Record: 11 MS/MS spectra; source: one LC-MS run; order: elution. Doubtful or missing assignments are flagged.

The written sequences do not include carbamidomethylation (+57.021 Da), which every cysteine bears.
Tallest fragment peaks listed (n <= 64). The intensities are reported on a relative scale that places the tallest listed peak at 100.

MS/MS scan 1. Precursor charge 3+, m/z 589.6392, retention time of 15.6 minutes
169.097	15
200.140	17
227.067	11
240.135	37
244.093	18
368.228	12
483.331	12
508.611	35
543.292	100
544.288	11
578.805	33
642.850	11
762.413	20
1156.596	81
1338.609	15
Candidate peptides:
1) DQPAAKPAETSKPAAER (strong)
Mass error: -0.1 ppm
Explained peaks:
169.097	15	internal PA
200.140	17	internal AK
227.067	11	b2-NH3
240.135	37	internal PAA
244.093	18	b2
368.228	12	internal PAAK
483.331	12	n/a
508.611	35	y15+++
543.292	100	y5
544.288	11	n/a
578.805	33	y11++
642.850	11	y12++
762.413	20	y15++
1156.596	81	y11
1338.609	15	n/a

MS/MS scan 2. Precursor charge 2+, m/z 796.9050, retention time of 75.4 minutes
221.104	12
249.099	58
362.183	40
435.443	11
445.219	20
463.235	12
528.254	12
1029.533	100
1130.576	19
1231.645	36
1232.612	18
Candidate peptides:
1) (pyro)-QHLTTPTQEGQTLR (strong)
Mass error: +0.0 ppm
Explained peaks:
221.104	12	a2
249.099	58	b2
362.183	40	b3
435.443	11	n/a
445.219	20	b4-H2O
463.235	12	b4
528.254	12	n/a
1029.533	100	y9
1130.576	19	y10
1231.645	36	y11
1232.612	18	n/a

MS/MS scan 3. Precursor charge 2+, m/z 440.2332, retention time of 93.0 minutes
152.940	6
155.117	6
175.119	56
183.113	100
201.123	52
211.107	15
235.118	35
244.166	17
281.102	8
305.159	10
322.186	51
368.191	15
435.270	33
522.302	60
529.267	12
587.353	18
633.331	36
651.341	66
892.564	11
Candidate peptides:
1) EVESLFR (very strong)
Mass error: +2.3 ppm
Explained peaks:
152.940	6	n/a
155.117	6	n/a
175.119	56	y1
183.113	100	n/a
201.123	52	a2
211.107	15	b2-H2O
235.118	35	n/a
244.166	17	n/a
281.102	8	n/a
305.159	10	y2-NH3
322.186	51	y2
368.191	15	n/a
435.270	33	y3
522.302	60	y4
529.267	12	n/a
587.353	18	n/a
633.331	36	y5-H2O
651.341	66	y5
892.564	11	n/a

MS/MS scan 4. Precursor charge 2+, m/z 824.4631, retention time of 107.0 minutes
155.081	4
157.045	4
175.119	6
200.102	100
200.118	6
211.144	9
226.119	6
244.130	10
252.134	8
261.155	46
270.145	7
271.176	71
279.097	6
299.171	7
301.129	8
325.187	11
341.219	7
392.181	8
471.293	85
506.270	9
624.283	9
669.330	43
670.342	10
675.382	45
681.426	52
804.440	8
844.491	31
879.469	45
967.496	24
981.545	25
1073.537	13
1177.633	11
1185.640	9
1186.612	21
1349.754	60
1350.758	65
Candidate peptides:
1) AAGVPTAVHYPIPLNK (strong)
Mass error: -1.7 ppm
Explained peaks:
155.081	4	n/a
157.045	4	n/a
175.119	6	n/a
200.102	100	b3
200.118	6	n/a
211.144	9	internal PI
226.119	6	n/a
244.130	10	y2-NH3
252.134	8	internal PTA-H2O
261.155	46	y2
270.145	7	internal PTA
271.176	71	a4
279.097	6	n/a
299.171	7	b4
301.129	8	internal HY
325.187	11	internal PLN
341.219	7	n/a
392.181	8	n/a
471.293	85	y4
506.270	9	internal PTAVH
624.283	9	n/a
669.330	43	internal PTAVHY
670.342	10	n/a
675.382	45	y12++
681.426	52	y6
804.440	8	b9
844.491	31	y7
879.469	45	n/a
967.496	24	b10
981.545	25	y8
1073.537	13	n/a
1177.633	11	b12
1185.640	9	n/a
1186.612	21	n/a
1349.754	60	y12
1350.758	65	y12 iso1

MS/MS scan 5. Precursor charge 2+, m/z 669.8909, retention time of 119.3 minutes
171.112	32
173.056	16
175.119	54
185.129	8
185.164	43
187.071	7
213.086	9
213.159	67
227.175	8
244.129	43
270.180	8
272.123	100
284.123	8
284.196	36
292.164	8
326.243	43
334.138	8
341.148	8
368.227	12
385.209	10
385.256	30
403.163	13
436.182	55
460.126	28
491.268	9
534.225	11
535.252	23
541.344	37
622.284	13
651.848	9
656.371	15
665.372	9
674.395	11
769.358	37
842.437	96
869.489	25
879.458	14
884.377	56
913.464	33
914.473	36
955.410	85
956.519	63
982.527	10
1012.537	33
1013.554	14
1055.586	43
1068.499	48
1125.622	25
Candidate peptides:
1) GIIVSNVDGVPIR (very strong)
Mass error: +0.4 ppm
Explained peaks:
171.112	32	b2
173.056	16	n/a
175.119	54	y1
185.129	8	n/a
185.164	43	n/a
187.071	7	n/a
213.086	9	n/a
213.159	67	n/a
227.175	8	n/a
244.129	43	n/a
270.180	8	n/a
272.123	100	n/a
284.123	8	n/a
284.196	36	b3
292.164	8	n/a
326.243	43	internal IIV
334.138	8	n/a
341.148	8	n/a
368.227	12	y3-NH3
385.209	10	n/a
385.256	30	y3
403.163	13	n/a
436.182	55	n/a
460.126	28	n/a
491.268	9	n/a
534.225	11	n/a
535.252	23	n/a
541.344	37	y5
622.284	13	n/a
651.848	9	n/a
656.371	15	y6
665.372	9	n/a
674.395	11	n/a
769.358	37	n/a
842.437	96	n/a
869.489	25	y8
879.458	14	n/a
884.377	56	n/a
913.464	33	n/a
914.473	36	n/a
955.410	85	n/a
956.519	63	y9
982.527	10	n/a
1012.537	33	n/a
1013.554	14	n/a
1055.586	43	y10
1068.499	48	n/a
1125.622	25	n/a
Likely interfering peptide: DGVIADFSVCEK, 2+, precursor 670.31. Ions: b2 = 173.06, b3 = 272.12, b4 = 385.21, y3 = 436.18, y4 = 535.25, y5 = 622.28, y6 = 769.36, y7 = 884.38, y9 = 1068.50

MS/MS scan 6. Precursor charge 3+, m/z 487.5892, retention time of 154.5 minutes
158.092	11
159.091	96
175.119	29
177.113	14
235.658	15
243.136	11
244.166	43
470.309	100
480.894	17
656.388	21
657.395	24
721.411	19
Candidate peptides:
1) EQGYDIVWPVVR (strong)
Mass error: -0.1 ppm
Explained peaks:
158.092	11	y1-NH3
159.091	96	imm W
175.119	29	y1
177.113	14	n/a
235.658	15	y4++
243.136	11	n/a
244.166	43	n/a
470.309	100	y4
480.894	17	n/a
656.388	21	y5
657.395	24	n/a
721.411	19	n/a

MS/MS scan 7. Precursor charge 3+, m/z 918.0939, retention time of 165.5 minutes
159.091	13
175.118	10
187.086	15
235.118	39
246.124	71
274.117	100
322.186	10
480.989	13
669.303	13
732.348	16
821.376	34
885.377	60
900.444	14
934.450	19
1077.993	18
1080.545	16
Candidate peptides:
1) SWLNVPHVTQFDQSDITDM(ox)EAFR (weak)
Explained peaks:
159.091	13	imm W
175.118	10	y1
187.086	15	n/a
235.118	39	internal PH
246.124	71	a2
274.117	100	b2
322.186	10	y2
480.989	13	n/a
669.303	13	y5
732.348	16	n/a
821.376	34	y7-CH4SO
885.377	60	y7
900.444	14	n/a
934.450	19	b16++
1077.993	18	n/a
1080.545	16	n/a

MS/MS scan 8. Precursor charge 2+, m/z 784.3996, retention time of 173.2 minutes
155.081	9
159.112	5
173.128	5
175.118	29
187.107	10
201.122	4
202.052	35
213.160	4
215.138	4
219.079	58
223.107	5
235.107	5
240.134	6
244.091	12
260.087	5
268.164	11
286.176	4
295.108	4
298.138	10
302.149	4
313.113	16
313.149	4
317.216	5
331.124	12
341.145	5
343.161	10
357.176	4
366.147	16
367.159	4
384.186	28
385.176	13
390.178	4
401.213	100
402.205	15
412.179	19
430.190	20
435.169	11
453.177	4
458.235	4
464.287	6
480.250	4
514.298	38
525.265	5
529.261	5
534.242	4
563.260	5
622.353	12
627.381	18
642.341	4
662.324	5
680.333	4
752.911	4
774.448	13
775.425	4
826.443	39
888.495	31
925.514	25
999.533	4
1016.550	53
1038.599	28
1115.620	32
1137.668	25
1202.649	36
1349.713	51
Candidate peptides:
1) AM(ox)FSVQNFLLPER (very strong)
Mass error: -1.1 ppm
Explained peaks:
155.081	9	b2-CH4SO
159.112	5	internal SV-CO
173.128	5	n/a
175.118	29	y1
187.107	10	internal SV
201.122	4	n/a
202.052	35	n/a
213.160	4	n/a
215.138	4	n/a
219.079	58	b2
223.107	5	n/a
235.107	5	internal FS
240.134	6	n/a
244.091	12	n/a
260.087	5	n/a
268.164	11	n/a
286.176	4	n/a
295.108	4	internal M(ox)F
298.138	10	n/a
302.149	4	b3-CH4SO
313.113	16	n/a
313.149	4	n/a
317.216	5	n/a
331.124	12	n/a
341.145	5	n/a
343.161	10	n/a
357.176	4	n/a
366.147	16	b3
367.159	4	n/a
384.186	28	y3-NH3
385.176	13	n/a
390.178	4	internal QNF
401.213	100	y3
402.205	15	n/a
412.179	19	n/a
430.190	20	n/a
435.169	11	b4-H2O
453.177	4	b4
458.235	4	n/a
464.287	6	n/a
480.250	4	n/a
514.298	38	y4
525.265	5	n/a
529.261	5	n/a
534.242	4	n/a
563.260	5	n/a
622.353	12	n/a
627.381	18	y5
642.341	4	n/a
662.324	5	n/a
680.333	4	n/a
752.911	4	n/a
774.448	13	y6
775.425	4	n/a
826.443	39	n/a
888.495	31	y7
925.514	25	n/a
999.533	4	n/a
1016.550	53	y8
1038.599	28	n/a
1115.620	32	y9
1137.668	25	n/a
1202.649	36	y10
1349.713	51	y11
Likely interfering peptide: AGDSVVLVGFGTFAVK, 2+, precursor 783.93. Ions: b3 = 244.09, y3 = 317.22, b4 = 331.12, b5 = 430.19, y4 = 464.29, b6 = 529.26, y6 = 622.35, b7 = 642.34, y8 = 826.44, y9 = 925.51, y10 = 1038.60, y11 = 1137.67

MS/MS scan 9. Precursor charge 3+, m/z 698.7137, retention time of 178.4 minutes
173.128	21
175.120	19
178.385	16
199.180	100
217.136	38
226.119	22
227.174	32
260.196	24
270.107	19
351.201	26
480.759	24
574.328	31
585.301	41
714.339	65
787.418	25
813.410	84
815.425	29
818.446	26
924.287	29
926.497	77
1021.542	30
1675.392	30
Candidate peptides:
1) LLNKPEPGTAFLVESFGFK (strong)
Mass error: -0.2 ppm
Explained peaks:
173.128	21	n/a
175.120	19	n/a
178.385	16	n/a
199.180	100	a2
217.136	38	n/a
226.119	22	n/a
227.174	32	b2
260.196	24	n/a
270.107	19	n/a
351.201	26	y3
480.759	24	n/a
574.328	31	n/a
585.301	41	y5
714.339	65	y6
787.418	25	n/a
813.410	84	y7
815.425	29	n/a
818.446	26	n/a
924.287	29	n/a
926.497	77	y8
1021.542	30	n/a
1675.392	30	n/a

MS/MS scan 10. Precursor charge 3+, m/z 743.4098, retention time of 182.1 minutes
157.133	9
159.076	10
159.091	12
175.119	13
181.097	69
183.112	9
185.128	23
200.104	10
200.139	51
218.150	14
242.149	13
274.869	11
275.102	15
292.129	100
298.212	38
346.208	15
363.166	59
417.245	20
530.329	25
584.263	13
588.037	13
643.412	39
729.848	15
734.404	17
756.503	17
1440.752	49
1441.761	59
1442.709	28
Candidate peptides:
1) YQALIAKPDDIEDILLAGAAK (strong)
Mass error: -1.1 ppm
Explained peaks:
157.133	9	internal AL-CO
159.076	10	n/a
159.091	12	n/a
175.119	13	n/a
181.097	69	n/a
183.112	9	n/a
185.128	23	internal AL
200.104	10	internal QA
200.139	51	y2-H2O
218.150	14	y2
242.149	13	internal LAG
274.869	11	n/a
275.102	15	b2-NH3
292.129	100	b2
298.212	38	internal ALI
346.208	15	y4
363.166	59	b3
417.245	20	y5
530.329	25	y6
584.263	13	n/a
588.037	13	n/a
643.412	39	y7
729.848	15	n/a
734.404	17	n/a
756.503	17	y8
1440.752	49	y14
1441.761	59	y14 iso1
1442.709	28	n/a

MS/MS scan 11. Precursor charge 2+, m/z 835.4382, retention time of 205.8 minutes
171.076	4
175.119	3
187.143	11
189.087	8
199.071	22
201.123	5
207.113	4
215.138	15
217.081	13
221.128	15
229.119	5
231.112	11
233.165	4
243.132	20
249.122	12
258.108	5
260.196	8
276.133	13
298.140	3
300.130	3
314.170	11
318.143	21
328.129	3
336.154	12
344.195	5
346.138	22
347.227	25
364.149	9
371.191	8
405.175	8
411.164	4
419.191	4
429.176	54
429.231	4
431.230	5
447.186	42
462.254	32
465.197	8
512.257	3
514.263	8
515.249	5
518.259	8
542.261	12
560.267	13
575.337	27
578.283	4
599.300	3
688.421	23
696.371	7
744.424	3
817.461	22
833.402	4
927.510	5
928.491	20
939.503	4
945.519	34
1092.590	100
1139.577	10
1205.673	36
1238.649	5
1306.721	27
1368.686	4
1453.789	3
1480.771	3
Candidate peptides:
1) ESFTLFQELLDSIK (very strong)
Mass error: +0.5 ppm
Explained peaks:
171.076	4	n/a
175.119	3	n/a
187.143	11	internal TL-CO
189.087	8	a2
199.071	22	b2-H2O
201.123	5	internal SI
207.113	4	n/a
215.138	15	internal TL
217.081	13	b2
221.128	15	internal FT-CO
229.119	5	internal LD
231.112	11	internal FT-H2O
233.165	4	n/a
243.132	20	n/a
249.122	12	internal FT
258.108	5	internal QE
260.196	8	y2
276.133	13	internal FQ
298.140	3	n/a
300.130	3	n/a
314.170	11	n/a
318.143	21	n/a
328.129	3	n/a
336.154	12	a3
344.195	5	n/a
346.138	22	b3-H2O
347.227	25	y3
364.149	9	b3
371.191	8	internal QEL
405.175	8	internal FQE
411.164	4	n/a
419.191	4	n/a
429.176	54	n/a
429.231	4	internal LLDS
431.230	5	n/a
447.186	42	b4-H2O
462.254	32	y4
465.197	8	b4
512.257	3	n/a
514.263	8	n/a
515.249	5	n/a
518.259	8	internal LFQE
542.261	12	n/a
560.267	13	b5-H2O
575.337	27	y5
578.283	4	b5
599.300	3	n/a
688.421	23	y6
696.371	7	n/a
744.424	3	n/a
817.461	22	y7
833.402	4	n/a
927.510	5	y8-H2O
928.491	20	y8-NH3
939.503	4	n/a
945.519	34	y8
1092.590	100	y9
1139.577	10	n/a
1205.673	36	y10
1238.649	5	n/a
1306.721	27	y11
1368.686	4	n/a
1453.789	3	y12
1480.771	3	n/a
Likely interfering peptide: IEALELQNLLEVAEATAIAAEHR, 3+, precursor 835.45. Ions: y1 = 175.12, b2 = 243.13, b3 = 314.17, y4 = 512.26, y9 = 939.50, y11 = 1139.58, y12 = 1238.65, y14 = 1480.77

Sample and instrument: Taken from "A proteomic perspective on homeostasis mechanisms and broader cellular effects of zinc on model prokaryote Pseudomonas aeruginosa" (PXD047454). Sample: Pseudomonas aeruginosa PAO1. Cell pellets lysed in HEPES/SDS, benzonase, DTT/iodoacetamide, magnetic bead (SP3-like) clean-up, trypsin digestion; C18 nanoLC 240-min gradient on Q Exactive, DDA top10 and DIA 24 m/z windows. Sample conditions: material: cells; medium: M9 minimal medium; time: 16 h (mid-log phase). Proteolytic enzyme: trypsin. MS/MS acquired on Q Exactive.